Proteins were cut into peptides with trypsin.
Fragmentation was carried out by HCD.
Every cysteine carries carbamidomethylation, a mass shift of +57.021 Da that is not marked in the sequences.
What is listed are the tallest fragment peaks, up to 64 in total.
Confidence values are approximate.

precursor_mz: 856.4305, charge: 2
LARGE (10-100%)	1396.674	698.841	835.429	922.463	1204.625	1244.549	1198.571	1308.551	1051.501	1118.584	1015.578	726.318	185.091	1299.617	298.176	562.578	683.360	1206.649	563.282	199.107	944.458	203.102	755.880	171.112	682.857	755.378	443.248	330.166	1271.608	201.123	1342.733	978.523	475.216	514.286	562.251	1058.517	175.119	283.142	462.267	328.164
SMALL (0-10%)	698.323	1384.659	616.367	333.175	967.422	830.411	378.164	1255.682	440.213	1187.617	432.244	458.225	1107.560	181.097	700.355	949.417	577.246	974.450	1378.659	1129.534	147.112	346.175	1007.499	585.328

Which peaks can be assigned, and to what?
ion	m/z
y1	175.119
y4	462.267
y7	835.429
y8	922.463
y9	1051.501
y10	1198.571
y11	1299.617
y12	1396.674
y12++	698.841
y13++	755.378
b2	203.102
b5	514.286
y12-H2O	1378.659
b2-H2O	185.091
b3-H2O	298.176
int(PT-CO)	171.112
int(PT-H2O)	181.097
int(PT)	199.107
int(VT)	201.123
int(PTF-H2O)	328.164
int(PTF)	346.175
int(TFQ(+0.98))	378.164
int(PTFQ(+0.98))	475.216
int(PTFQ(+0.98)S)	562.251
y13++ isotope	755.880

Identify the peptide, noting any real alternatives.
TTLPTFQ(+0.98)SPEFSVTR, high, 99%

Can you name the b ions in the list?
b2 and b5.